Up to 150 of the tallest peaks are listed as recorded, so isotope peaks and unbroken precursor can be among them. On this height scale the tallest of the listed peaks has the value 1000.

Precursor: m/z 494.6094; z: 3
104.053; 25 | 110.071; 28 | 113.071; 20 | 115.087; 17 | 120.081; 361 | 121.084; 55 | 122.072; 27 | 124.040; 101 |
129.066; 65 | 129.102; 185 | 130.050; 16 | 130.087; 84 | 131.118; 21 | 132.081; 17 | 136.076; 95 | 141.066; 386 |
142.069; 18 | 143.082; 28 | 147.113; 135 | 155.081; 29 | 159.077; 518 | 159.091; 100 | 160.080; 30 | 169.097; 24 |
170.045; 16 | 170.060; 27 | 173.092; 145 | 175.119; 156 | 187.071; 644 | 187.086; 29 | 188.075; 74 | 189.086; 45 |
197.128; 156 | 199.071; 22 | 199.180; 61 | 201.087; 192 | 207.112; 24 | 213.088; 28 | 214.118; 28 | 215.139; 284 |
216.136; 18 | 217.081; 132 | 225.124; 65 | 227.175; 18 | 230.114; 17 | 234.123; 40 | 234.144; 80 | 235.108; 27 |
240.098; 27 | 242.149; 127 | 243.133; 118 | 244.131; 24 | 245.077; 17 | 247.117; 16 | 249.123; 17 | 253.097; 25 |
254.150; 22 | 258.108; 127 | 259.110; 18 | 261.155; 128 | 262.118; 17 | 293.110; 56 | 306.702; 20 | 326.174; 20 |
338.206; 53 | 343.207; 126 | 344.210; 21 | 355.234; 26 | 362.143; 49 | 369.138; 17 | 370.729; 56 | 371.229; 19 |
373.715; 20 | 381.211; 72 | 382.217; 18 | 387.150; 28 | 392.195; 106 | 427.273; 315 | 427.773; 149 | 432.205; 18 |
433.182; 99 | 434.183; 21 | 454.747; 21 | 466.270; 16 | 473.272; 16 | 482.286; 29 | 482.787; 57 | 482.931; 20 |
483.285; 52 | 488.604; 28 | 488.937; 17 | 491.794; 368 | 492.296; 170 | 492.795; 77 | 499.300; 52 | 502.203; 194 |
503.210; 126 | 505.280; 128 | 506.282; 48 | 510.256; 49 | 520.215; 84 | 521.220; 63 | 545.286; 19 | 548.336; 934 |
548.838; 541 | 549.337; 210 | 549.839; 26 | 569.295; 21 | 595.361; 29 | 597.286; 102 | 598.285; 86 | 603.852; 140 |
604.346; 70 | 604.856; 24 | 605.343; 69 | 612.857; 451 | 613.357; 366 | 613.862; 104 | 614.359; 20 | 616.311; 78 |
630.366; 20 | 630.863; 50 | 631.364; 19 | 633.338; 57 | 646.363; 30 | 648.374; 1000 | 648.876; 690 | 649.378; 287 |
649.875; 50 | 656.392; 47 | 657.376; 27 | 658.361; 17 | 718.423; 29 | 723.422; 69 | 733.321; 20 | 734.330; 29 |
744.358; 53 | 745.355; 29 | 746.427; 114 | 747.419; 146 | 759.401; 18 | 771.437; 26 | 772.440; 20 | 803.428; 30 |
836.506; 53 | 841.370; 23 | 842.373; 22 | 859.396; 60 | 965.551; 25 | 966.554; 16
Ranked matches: {"GEAELELQLRPAR": 0.99}
Monoisotopic mass: 1480.7998 Da
Mass error: +4.4 ppm
Explained intensity: 63%
Backbone bonds with an ion: 9 of 12
Source protein: Polyunsaturated fatty acid lipoxygenase ALOX12 (ALOX12, P18054)
Measured neutral mass: 1480.806 Da
Order taken from the database: G1-E2, L9-R10, P11-A12
Explained peaks: 159.077 (a2), 160.080 (a2 13C), 169.097 (int PA), 173.092 (int EA-28), 175.119 (y1), 187.071 (b2), 188.075 (b2 13C), 201.087 (int EA), 215.139 (int EL-28), 225.124 (int EL-18), 230.114 (a3), 240.098 (b3-18), 242.149 (int LQ), 243.133 (int EL), 258.108 (b3), 259.110 (b3 13C), 306.702 (y5^2), 343.207 (y3), 344.210 (y3 13C), 355.234 (int LQL), 369.138 (b4-18), 370.729 (y6^2), 371.229 (y6^2 13C), 387.150 (b4), 427.273 (y7^2), 427.773 (y7^2 13C), 482.286 (y4-17), 482.787 (y8-18^2), 483.285 (y8-18^2 13C), 488.604 (prec-18^3), 488.937 (prec-18^3 13C), 491.794 (y8^2), 492.296 (y8^2 13C), 492.795 (y8^2 13C2), 548.336 (y9^2), 548.838 (y9^2 13C), 549.337 (y9^2 13C2), 549.839 (y9^2 13C3), 595.361 (y5-17), 603.852 (y10-18^2), 604.346 (y10-17^2), 612.857 (y10^2), 613.357 (y10^2 13C), 613.862 (y10^2 13C2), 614.359 (y10^2 13C3), 648.374 (y11^2), 648.876 (y11^2 13C), 649.378 (y11^2 13C2), 649.875 (y11^2 13C3), 723.422 (y6-17), 836.506 (y7-17), 965.551 (y8-17), 966.554 (y8-17 13C)

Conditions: This one is from Homo sapiens. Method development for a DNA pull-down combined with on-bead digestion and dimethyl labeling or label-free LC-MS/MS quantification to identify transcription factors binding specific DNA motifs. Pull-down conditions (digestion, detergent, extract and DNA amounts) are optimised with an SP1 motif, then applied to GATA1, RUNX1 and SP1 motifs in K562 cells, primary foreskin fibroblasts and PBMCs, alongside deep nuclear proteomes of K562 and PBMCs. Recorded for this sample: material: peripheral blood mononuclear cell nuclear extract; treatment: none (nuclear proteome); extract: nuclear extract, FASP digest; method: label-free, SAX fractionation; fraction: SAX pH 11. Digestion was done with trypsin. Fragmentation was done with HCD.